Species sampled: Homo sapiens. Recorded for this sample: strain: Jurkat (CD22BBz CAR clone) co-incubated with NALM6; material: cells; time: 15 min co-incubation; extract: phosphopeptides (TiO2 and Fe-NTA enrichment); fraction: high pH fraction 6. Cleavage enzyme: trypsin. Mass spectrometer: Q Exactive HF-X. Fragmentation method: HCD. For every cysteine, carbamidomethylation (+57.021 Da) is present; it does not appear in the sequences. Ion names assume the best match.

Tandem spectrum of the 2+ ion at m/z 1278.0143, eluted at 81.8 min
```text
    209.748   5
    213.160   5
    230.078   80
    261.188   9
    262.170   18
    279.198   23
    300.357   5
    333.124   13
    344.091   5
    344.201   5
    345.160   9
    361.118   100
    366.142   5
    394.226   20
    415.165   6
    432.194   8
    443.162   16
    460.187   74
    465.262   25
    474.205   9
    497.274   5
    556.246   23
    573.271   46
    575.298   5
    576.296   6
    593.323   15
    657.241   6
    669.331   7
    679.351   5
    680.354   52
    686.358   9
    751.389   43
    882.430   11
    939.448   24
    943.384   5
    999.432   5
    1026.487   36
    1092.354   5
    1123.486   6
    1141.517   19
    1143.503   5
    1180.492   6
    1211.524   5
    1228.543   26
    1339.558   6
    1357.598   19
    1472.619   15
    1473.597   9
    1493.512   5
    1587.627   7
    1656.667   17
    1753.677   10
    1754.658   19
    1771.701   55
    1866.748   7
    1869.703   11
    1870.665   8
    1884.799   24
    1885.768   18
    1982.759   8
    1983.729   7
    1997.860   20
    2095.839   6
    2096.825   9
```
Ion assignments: 361.118 is b3, 230.078 is b2, 460.187 is b4, 1771.701 is y17-98, 680.354 is y6, 573.271 is b5, 751.389 is y7, 1026.487 is y10, 1228.543 is y12, 465.262 is y4, 939.448 is y9, 1884.799 is y18-98, 279.198 is y2, 556.246 is b5-17, 394.226 is y3, 1997.860 is y19-98, 1357.598 is y13, 1754.658 is y16, 1141.517 is y11, 262.170 is y2-17, 1656.667 is y16-98, 443.162 is b4-17, 593.323 is y5, 1472.619 is y14, 333.124 is a3, 882.430 is y8, 686.358 is b6, 2096.825 is y19 isotope, 345.160 is internal NMV, 261.188 is y2-18, 432.194 is a4, 1982.759 is y18, 669.331 is b6-17, 1587.627 is y15, 576.296 is y5-17, 2095.839 is y19, 344.201 is internal MVL, 999.432 is y19-98^2, 1211.524 is y12-17, 213.160 is internal VL, 344.091 is b3-17
Peptide matches:
#1 DNMVLIDS(ph)DDESDSGMASQADQK(+4) (secure)
PTMs: phosphorylation on S8 and a SILAC label on K23; Calculated mass: 2554.0026 Da; Mass error: +4.5 ppm; Cleavages seen: 20 of 22; Protein: Anaphase-promoting complex subunit 2 (ANAPC2, Q9UJX6); Residues: 725-747; Taxon: Homo sapiens